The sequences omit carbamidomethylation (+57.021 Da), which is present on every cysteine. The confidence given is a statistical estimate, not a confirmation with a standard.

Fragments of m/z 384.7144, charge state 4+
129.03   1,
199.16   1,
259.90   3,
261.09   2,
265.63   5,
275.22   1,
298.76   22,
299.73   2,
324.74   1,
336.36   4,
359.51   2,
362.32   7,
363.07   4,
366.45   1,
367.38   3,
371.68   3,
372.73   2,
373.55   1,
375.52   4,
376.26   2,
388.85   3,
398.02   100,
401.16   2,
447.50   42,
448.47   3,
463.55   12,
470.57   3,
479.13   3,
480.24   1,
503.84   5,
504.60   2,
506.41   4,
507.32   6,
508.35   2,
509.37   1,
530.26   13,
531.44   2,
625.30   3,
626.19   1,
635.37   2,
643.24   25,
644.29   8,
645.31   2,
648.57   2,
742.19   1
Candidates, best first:
  TPMAELVASRPHVK [0.99]
Modifications: none
Formula: C67H114N20O19S
Precursor error: -0.3 ppm
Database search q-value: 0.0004
Protein match: glutathione transferase (Os01g0933900, Q0JGA8)
Protein positions: 183-196
Protein's organism: Oryza sativa
Residues the ladder does not order: P2-E5, S9-K14
Peak labels: y7 2+ 398.02; y8 2+ 447.50; b6 643.24; y8 3+ 298.76; b5 530.26; b6 isotope 644.29; y6 2+ 362.32; y9 2+ 503.84; y9 3+ 336.36; b6-H2O 625.30; b7 2+ 371.68; y13 3+ 479.13; y7-H2O 2+ 388.85; b5 isotope 531.44; b6-H2O isotope 626.19

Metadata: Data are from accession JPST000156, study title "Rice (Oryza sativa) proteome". Taxon: Oryza sativa. Conditions of this sample: material: undifferentiated cultured cells; extract: tryptic digest. Cleaved with trypsin. Which instrument? LTQ Orbitrap. Fragments were measured at unit resolution, so match them within 0.5 m/z.